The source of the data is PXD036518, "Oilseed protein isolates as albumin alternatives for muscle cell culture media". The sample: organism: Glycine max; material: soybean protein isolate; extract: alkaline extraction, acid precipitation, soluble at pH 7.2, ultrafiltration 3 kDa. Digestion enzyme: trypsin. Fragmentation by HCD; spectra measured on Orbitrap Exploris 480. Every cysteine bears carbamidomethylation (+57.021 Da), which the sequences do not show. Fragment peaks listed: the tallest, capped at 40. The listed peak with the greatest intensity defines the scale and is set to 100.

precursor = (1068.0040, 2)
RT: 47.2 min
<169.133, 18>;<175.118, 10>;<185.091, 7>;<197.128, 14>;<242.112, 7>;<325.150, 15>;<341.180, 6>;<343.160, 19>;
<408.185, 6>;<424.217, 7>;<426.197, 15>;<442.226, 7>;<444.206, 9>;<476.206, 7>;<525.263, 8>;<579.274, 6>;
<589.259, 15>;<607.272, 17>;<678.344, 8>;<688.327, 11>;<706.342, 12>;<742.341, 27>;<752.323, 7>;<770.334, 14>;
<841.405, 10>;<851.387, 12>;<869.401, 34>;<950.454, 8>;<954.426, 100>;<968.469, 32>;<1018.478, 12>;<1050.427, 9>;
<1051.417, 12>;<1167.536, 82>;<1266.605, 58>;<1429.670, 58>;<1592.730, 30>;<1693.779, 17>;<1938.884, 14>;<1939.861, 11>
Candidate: VPSGTTYYVVNPDN(-nh3)NENLR
Conf.: 25%
Runners-up: VPSGTTYYVVNPDNN(-nh3)ENLR (confidence 25%); VPSGTTYYVVNPDNNEN(-nh3)LR (confidence 25%)
Fragment matches for the first candidate:
a(2): 169.133
y(1): 175.118
int. PS: 185.091
b(2): 197.128
int. PSG: 242.112
b(4): 341.180
int. PSGT: 343.160
b(5)-H2O: 424.217
int. VNPD: 426.197
b(5): 442.226
int. PSGTT: 444.206
b(6)-H2O: 525.263
int. PSGTTY: 607.272
a(7): 678.344
b(7)-H2O: 688.327
b(7): 706.342
y(6): 742.341
a(8): 841.405
b(8)-H2O: 851.387
b(8): 869.401
b(9)-H2O: 950.454
y(8): 954.426
b(9): 968.469
y(18)++: 1018.478
y(10): 1167.536
y(11): 1266.605
y(12): 1429.670
y(13): 1592.730
y(14): 1693.779
y(17): 1938.884